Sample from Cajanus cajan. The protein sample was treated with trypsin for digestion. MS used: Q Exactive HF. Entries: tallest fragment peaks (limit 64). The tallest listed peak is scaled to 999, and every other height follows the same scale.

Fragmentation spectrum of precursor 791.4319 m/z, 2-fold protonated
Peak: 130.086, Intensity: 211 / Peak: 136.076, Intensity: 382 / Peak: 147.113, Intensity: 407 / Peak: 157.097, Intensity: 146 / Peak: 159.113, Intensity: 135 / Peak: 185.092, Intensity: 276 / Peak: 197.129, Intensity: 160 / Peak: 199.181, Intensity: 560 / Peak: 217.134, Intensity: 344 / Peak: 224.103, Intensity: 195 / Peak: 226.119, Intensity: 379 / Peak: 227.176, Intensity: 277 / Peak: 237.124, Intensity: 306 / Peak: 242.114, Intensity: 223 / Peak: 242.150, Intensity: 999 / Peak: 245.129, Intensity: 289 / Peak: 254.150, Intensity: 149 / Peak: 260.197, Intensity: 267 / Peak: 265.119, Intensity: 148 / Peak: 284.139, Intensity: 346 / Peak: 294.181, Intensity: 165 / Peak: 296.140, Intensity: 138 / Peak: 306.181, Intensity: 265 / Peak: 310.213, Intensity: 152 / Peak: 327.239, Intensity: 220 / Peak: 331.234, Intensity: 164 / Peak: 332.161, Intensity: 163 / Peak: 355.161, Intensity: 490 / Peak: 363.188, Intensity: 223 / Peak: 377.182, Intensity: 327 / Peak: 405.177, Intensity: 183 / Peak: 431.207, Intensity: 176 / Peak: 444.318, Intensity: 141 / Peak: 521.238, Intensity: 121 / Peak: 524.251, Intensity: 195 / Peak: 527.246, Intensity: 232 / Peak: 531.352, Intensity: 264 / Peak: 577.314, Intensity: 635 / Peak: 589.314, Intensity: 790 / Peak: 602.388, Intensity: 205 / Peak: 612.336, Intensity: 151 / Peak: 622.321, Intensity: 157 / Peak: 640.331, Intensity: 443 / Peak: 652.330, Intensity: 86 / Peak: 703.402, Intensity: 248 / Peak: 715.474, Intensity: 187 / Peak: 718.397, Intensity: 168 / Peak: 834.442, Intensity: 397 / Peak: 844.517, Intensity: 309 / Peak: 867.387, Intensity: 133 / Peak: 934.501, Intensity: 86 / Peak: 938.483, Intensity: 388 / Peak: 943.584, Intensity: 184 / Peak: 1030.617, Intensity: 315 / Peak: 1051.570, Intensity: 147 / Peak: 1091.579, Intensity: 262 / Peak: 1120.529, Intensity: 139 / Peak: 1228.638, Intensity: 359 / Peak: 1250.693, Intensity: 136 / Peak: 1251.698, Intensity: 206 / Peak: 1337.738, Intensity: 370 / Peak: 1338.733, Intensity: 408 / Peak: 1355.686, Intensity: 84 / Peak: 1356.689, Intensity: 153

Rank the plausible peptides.
FPSGYSVEIASLALK, very high, 99%

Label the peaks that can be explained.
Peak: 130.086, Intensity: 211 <y1-NH3> / Peak: 136.076, Intensity: 382 <imm. Y> / Peak: 147.113, Intensity: 407 <y1> / Peak: 157.097, Intensity: 146 <?> / Peak: 159.113, Intensity: 135 <?> / Peak: 185.092, Intensity: 276 <?> / Peak: 197.129, Intensity: 160 <?> / Peak: 199.181, Intensity: 560 <?> / Peak: 217.134, Intensity: 344 <a2> / Peak: 224.103, Intensity: 195 <internal PSG-H2O> / Peak: 226.119, Intensity: 379 <?> / Peak: 227.176, Intensity: 277 <?> / Peak: 237.124, Intensity: 306 <?> / Peak: 242.114, Intensity: 223 <internal PSG> / Peak: 242.150, Intensity: 999 <?> / Peak: 245.129, Intensity: 289 <b2> / Peak: 254.150, Intensity: 149 <?> / Peak: 260.197, Intensity: 267 <y2> / Peak: 265.119, Intensity: 148 <?> / Peak: 284.139, Intensity: 346 <?> / Peak: 294.181, Intensity: 165 <?> / Peak: 296.140, Intensity: 138 <?> / Peak: 306.181, Intensity: 265 <?> / Peak: 310.213, Intensity: 152 <?> / Peak: 327.239, Intensity: 220 <?> / Peak: 331.234, Intensity: 164 <y3> / Peak: 332.161, Intensity: 163 <b3> / Peak: 355.161, Intensity: 490 <?> / Peak: 363.188, Intensity: 223 <?> / Peak: 377.182, Intensity: 327 <?> / Peak: 405.177, Intensity: 183 <internal PSGY> / Peak: 431.207, Intensity: 176 <?> / Peak: 444.318, Intensity: 141 <y4> / Peak: 521.238, Intensity: 121 <?> / Peak: 524.251, Intensity: 195 <?> / Peak: 527.246, Intensity: 232 <?> / Peak: 531.352, Intensity: 264 <y5> / Peak: 577.314, Intensity: 635 <?> / Peak: 589.314, Intensity: 790 <?> / Peak: 602.388, Intensity: 205 <y6> / Peak: 612.336, Intensity: 151 <?> / Peak: 622.321, Intensity: 157 <?> / Peak: 640.331, Intensity: 443 <?> / Peak: 652.330, Intensity: 86 <?> / Peak: 703.402, Intensity: 248 <?> / Peak: 715.474, Intensity: 187 <y7> / Peak: 718.397, Intensity: 168 <?> / Peak: 834.442, Intensity: 397 <?> / Peak: 844.517, Intensity: 309 <y8> / Peak: 867.387, Intensity: 133 <b8> / Peak: 934.501, Intensity: 86 <?> / Peak: 938.483, Intensity: 388 <?> / Peak: 943.584, Intensity: 184 <y9> / Peak: 1030.617, Intensity: 315 <y10> / Peak: 1051.570, Intensity: 147 <?> / Peak: 1091.579, Intensity: 262 <?> / Peak: 1120.529, Intensity: 139 <b11-H2O> / Peak: 1228.638, Intensity: 359 <?> / Peak: 1250.693, Intensity: 136 <y12> / Peak: 1251.698, Intensity: 206 <y12 iso1> / Peak: 1337.738, Intensity: 370 <y13> / Peak: 1338.733, Intensity: 408 <y13 iso1> / Peak: 1355.686, Intensity: 84 <?> / Peak: 1356.689, Intensity: 153 <?>

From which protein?
Photosynthetic NDH subunit of subcomplex B 1, chloroplastic (KK1_000062, A0A151SGN4), residues 102 to 116.